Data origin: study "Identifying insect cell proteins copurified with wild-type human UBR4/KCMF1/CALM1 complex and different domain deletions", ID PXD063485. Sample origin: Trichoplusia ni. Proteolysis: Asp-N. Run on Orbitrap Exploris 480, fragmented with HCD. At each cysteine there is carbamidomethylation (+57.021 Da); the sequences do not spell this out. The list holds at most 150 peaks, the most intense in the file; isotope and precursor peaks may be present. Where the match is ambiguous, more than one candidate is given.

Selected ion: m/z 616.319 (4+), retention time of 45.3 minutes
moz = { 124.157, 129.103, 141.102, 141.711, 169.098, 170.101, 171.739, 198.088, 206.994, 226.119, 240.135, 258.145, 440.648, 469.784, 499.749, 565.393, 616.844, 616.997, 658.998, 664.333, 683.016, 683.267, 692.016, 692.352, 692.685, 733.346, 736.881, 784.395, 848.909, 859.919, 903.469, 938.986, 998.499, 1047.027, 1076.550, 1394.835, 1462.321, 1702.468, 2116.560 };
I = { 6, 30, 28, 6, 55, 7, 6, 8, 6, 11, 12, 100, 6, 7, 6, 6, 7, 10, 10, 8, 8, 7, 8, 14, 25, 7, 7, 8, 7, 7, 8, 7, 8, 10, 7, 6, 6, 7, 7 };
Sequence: DKINMMHKSPQQKPAAANTIPAA, probability 0.90
Theoretical neutral mass: 2461.2570 Da; Matched intensity: 34%; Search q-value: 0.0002; Protein: Coatomer subunit beta (LOC113506617, A0A7E5WWN3); Position in protein: 936-958; Neutral mass: 2461.247 Da
Explained peaks:
mz,ion
258.145,y3 +PAA
733.346,b6
998.499,b8 +HK
499.749,b8(2+)
903.469,b16(2+)
938.986,b17(2+) +A
664.333,b18(3+) +N
240.135,y3-H2O
226.119,b2-H2O